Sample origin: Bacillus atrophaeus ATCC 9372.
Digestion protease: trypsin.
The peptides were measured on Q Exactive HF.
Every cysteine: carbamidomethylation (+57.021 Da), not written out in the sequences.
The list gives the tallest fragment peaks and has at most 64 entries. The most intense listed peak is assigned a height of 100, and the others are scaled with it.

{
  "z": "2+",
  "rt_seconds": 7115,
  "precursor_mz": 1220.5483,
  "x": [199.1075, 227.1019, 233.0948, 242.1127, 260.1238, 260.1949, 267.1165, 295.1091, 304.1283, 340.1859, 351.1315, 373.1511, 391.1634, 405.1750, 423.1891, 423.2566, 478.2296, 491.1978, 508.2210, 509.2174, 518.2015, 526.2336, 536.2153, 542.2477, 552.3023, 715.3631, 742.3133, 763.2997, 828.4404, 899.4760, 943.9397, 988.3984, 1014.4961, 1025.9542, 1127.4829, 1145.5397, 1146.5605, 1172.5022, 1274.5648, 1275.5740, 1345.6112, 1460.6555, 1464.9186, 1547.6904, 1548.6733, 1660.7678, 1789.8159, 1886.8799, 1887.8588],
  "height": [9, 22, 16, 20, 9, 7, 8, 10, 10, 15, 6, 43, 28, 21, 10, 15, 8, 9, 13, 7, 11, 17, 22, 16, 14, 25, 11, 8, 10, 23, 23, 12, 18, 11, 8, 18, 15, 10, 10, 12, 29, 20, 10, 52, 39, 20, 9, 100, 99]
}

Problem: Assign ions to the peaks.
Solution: 199.11 internal PE-CO, 227.10 internal PE, 233.09 b_2+, 242.11 internal TGT-H2O, 260.12 internal TGT, 260.19 y_2+, 340.19 internal PEL, 373.15 b_4-H2O+, 391.16 b_4+, 423.19 internal TGTY, 423.26 y_3+, 536.22 b_5-H2O+, 552.30 y_4+, 715.36 y_5+, 828.44 y_6+, 899.48 y_7+, 943.94 y_16++, 1014.50 y_8+, 1145.54 y_9+, 1345.61 y_11+, 1460.66 y_12+, 1547.69 y_13+, 1660.77 y_14+, 1789.82 y_15+, 1886.88 y_16+

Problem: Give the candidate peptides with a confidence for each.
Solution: MTGTYPELSDAEMDALYEYLK 99%